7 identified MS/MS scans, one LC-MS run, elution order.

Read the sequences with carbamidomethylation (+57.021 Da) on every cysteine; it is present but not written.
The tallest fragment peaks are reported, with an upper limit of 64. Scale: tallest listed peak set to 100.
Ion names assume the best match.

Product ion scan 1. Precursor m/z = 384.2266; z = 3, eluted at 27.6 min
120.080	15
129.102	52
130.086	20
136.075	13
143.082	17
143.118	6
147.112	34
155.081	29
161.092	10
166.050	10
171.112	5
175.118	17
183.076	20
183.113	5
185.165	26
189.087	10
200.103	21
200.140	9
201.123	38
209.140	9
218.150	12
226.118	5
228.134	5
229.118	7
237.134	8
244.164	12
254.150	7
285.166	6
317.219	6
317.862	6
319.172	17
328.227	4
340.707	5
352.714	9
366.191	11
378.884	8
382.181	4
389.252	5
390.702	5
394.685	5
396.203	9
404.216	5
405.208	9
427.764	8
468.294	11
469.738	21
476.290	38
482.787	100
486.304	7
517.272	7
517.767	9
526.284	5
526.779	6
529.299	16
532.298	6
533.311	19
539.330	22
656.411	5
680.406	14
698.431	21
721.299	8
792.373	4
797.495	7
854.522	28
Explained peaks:
- 129.102: y1-H2O
- 476.290: y9^2
- 147.112: y1
- 854.522: y8
- 200.103: b2
- 698.431: y6
- 183.076: b2-NH3
- 130.086: y1-NH3
- 427.764: y8^2
- 797.495: y7
- 254.150: internal PGV
- 317.862: y9^3
Match: AQPGVGLRPQK (almost certain, 99%)
Calculated mass: 1149.6618 Da; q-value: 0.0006; Protein: DNA-binding protein SMUBP-2 (Ighmbp2, G3IEZ7)

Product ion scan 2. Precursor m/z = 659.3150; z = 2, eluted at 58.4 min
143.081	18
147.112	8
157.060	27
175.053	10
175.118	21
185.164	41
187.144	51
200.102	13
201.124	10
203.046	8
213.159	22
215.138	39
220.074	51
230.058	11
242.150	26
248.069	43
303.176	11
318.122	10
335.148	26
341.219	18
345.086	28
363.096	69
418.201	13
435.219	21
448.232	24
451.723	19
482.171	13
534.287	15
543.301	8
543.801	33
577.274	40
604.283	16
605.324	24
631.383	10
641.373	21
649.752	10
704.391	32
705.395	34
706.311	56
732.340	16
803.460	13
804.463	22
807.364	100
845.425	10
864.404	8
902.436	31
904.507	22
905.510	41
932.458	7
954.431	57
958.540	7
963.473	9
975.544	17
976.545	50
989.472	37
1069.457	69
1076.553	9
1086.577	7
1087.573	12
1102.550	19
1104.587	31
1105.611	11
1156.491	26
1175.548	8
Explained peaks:
- 989.472: y9
- 175.118: y1
- 143.081: b2
- 732.340: y6
- 604.283: y5
- 418.201: y4
- 303.176: y3
- 845.425: y7
- 1175.548: y11
- 932.458: y8
Match: AAADGSLQWDGAR (highly likely, 90%)
Calculated mass: 1316.6109 Da; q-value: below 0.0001
Another precursor seems to contribute: VLQATVVAVGSGSK (2+, m/z 658.38): y1 147.112, b2 213.159, b3 341.219, y5 435.219, y6 534.287, y7 605.324, y8 704.391, y9 803.460, y10 904.507, y11 975.544

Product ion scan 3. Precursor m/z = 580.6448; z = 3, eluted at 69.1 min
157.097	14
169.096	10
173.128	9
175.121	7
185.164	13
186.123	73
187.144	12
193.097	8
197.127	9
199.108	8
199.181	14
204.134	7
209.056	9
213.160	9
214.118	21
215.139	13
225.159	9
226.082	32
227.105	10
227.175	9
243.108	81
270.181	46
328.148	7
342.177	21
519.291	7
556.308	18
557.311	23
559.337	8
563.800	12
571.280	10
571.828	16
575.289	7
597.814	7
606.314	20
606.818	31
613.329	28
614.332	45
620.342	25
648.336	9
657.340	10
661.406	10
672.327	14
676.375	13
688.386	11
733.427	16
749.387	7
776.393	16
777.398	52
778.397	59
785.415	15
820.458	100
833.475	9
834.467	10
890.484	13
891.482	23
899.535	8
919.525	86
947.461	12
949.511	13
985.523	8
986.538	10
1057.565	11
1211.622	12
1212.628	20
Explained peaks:
- 186.123: a2
- 214.118: b2
- 606.314: y11^2
- 785.415: y7
- 672.327: y6
- 1211.622: y11
- 571.280: y5
- 985.523: y9
Match: NVLTTPETVLTGHTEK (highly likely, 90%)
Calculated mass: 1738.9101 Da; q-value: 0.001

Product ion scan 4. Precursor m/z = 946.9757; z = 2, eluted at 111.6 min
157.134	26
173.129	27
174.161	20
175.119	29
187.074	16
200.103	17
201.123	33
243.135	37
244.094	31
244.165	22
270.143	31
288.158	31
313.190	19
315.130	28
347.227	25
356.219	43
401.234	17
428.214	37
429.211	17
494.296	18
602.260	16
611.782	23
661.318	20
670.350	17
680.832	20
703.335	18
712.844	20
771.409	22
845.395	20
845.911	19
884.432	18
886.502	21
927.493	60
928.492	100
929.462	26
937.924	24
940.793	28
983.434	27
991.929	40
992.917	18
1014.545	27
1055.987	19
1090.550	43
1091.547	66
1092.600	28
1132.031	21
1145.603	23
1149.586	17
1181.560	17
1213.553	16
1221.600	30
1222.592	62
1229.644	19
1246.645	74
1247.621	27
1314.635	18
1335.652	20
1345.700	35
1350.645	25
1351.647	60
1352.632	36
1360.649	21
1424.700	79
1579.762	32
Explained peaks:
- 1246.645: y10
- 1345.700: y11
- 201.123: b2
- 270.143: b3-H2O
- 288.158: b3
- 175.119: y1
- 173.129: a2
- 1014.545: y8
- 1145.603: y9
- 886.502: y7
Match: TVSEMVTMQLDQELLR (almost certain, 99%)
Calculated mass: 1891.9383 Da; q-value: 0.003; Protein: Protein tyrosine phosphatase domain-containing protein 1 (Ptpdc1, A0A9J7JJ14)

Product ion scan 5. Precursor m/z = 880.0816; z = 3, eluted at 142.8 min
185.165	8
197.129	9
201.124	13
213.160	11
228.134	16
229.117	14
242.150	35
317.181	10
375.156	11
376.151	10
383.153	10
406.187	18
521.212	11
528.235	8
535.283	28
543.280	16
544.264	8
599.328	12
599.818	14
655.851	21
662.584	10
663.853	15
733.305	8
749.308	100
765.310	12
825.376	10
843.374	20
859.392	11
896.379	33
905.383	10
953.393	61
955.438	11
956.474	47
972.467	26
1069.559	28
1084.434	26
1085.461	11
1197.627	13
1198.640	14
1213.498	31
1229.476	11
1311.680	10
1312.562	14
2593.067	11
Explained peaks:
- 749.308: y6
- 953.393: y8
- 242.150: internal IQ
- 896.379: y7
- 1213.498: y10
- 972.467: b9
- 1084.434: y9
- 406.187: y3
- 229.117: internal LD
- 1312.562: y11
- 201.124: internal LD-CO
- 213.160: internal VI
- 859.392: b8
- 521.212: y4
- 375.156: y6^2
- 825.376: y14-NH3^2
- 376.151: internal M[+15.9949]LD
- 185.165: internal VI-CO
Match: APM[+15.9949]LDESVIIQLVEMGFPMDACR (highly likely, 85%); or APMLDESVIIQLVEM[+15.9949]GFPMDACR (less likely, 5%)
Same sequence; the site is what is uncertain.
Calculated mass: 2637.2311 Da; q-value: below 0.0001; Protein: Ubiquitin carboxyl-terminal hydrolase (Usp5, G3GUP7)

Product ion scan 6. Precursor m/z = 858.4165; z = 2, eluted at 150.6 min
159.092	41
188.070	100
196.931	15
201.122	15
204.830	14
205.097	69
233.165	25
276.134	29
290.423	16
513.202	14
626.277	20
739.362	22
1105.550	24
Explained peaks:
- 205.097: y1
- 159.092: imm W
- 276.134: y2
- 233.165: a2
- 739.362: b6
- 626.277: b5
- 201.122: internal IS
Match: FISDYLWSLVDTAW (highly likely, 90%)
Calculated mass: 1714.8243 Da; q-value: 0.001; Protein: Kinetochore protein Spc24 (Spc24, A0A9J7JNN2)

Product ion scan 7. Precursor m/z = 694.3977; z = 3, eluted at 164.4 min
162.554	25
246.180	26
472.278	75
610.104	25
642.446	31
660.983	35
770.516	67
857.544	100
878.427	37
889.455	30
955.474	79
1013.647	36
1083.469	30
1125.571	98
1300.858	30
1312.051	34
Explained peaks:
- 857.544: y9
- 1125.571: b11
- 955.474: b9
- 770.516: y8
- 1013.647: y11
- 642.446: y6
Match: KGEPITVDDLGVSGAVAVLLK (highly likely, 90%)
Calculated mass: 2080.1780 Da; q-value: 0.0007

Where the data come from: Species of origin: Cricetulus griseus. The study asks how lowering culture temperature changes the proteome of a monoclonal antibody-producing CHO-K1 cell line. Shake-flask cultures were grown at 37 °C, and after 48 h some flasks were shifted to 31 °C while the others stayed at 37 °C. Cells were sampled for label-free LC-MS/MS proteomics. Proteolytic enzyme: trypsin. MS instrument: Orbitrap Eclipse | fragmentation: HCD.